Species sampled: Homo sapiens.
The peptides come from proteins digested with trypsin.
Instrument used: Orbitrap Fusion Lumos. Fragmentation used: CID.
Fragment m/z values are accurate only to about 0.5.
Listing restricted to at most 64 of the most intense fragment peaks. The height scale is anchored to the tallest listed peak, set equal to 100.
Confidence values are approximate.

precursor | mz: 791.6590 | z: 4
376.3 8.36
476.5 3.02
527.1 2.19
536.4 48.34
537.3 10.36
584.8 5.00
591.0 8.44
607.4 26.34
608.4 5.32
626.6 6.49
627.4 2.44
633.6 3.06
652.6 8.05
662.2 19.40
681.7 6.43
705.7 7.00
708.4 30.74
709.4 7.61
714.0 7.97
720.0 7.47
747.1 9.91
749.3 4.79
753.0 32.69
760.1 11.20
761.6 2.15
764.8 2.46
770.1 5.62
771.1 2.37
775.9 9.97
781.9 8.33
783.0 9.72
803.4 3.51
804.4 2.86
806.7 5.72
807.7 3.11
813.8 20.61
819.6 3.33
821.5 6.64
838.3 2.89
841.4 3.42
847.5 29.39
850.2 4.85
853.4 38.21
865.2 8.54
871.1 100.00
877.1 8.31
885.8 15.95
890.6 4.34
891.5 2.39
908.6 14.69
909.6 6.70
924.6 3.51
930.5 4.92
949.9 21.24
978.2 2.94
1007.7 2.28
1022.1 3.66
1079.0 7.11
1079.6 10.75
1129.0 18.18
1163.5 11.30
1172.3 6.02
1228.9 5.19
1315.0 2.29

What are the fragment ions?
376.3 y1, 536.4 y2, 537.3 y2 13C, 591.0 b7++, 607.4 y3, 608.4 y3 13C, 662.2 b9++, 708.4 y4, 709.4 y4 13C, 803.4 y5-H2O, 806.7 b12++, 821.5 y5, 850.2 b13++, 885.8 b14++, 890.6 y6-H2O, 908.6 y6, 909.6 y6 13C, 949.9 b15++, 978.2 b16++, 1007.7 y7, 1079.0 b18++, 1129.0 b19++, 1172.3 b20++

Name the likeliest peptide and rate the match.
[TMT6plex]-K[TMT6plex]GGSYTQAASSDSAQGSDVSLTAC[Carbamidomethyl]K[TMT6plex]
Confidence: firm

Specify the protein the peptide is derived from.
HLA class I histocompatibility antigen, A alpha chain (HLA-A, P04439), residues 340 to 364.

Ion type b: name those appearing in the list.
b7, b9, b12, b13, b14, b15, b16, b18, b19 and b20.

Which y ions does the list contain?
y1, y2, y3, y4, y5, y6 and y7.